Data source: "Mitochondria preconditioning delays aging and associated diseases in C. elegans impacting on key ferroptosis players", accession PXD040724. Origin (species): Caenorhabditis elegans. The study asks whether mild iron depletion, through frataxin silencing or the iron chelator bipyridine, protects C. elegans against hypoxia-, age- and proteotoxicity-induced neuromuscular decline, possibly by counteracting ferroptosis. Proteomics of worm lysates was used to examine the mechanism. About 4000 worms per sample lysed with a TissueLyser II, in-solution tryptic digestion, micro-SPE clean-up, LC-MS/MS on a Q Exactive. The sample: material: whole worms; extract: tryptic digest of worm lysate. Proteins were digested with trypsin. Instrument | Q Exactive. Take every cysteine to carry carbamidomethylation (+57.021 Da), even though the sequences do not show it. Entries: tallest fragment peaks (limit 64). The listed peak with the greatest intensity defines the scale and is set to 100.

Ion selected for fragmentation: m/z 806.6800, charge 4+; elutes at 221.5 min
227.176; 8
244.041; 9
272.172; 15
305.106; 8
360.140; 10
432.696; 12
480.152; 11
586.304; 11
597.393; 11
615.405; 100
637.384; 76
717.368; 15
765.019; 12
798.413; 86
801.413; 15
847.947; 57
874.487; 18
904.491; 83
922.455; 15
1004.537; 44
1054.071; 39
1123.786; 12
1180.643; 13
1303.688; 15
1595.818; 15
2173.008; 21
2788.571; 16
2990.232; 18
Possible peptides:
- LLTEEMFGPVVTVLVYEDSKVDEVLATVK | probable, 90%
Elemental formula: C147H239N31O47S | Calculated monoisotopic mass: 3222.6985 Da | Precursor error: -2.4 ppm | Backbone bonds with an ion: 10 of 28 | Protein: Multifunctional fusion protein (alh-6, G5EC31) | Residues: 443-471 | Protein's organism: Caenorhabditis elegans | Measured neutral mass: 3222.691 Da | Stretches of unproven order: T3-E5, M6-F7, G8-V10, T12-V13, Y16-E17, D18-V21, D22-K29
Annotated peaks:
227.176; 8 <b2>
244.041; 9 <none>
272.172; 15 <none>
305.106; 8 <none>
360.140; 10 <int. TEE>
432.696; 12 <none>
480.152; 11 <none>
586.304; 11 <b5>
597.393; 11 <none>
615.405; 100 <none>
637.384; 76 <none>
717.368; 15 <none>
765.019; 12 <none>
798.413; 86 <y14 2+>
801.413; 15 <none>
847.947; 57 <y15 2+>
874.487; 18 <y8>
904.491; 83 <y16 2+>
922.455; 15 <none>
1004.537; 44 <y18 2+>
1054.071; 39 <y19 2+>
1123.786; 12 <none>
1180.643; 13 <y22 2+>
1303.688; 15 <y12>
1595.818; 15 <y14>
2173.008; 21 <none>
2788.571; 16 <none>
2990.232; 18 <none>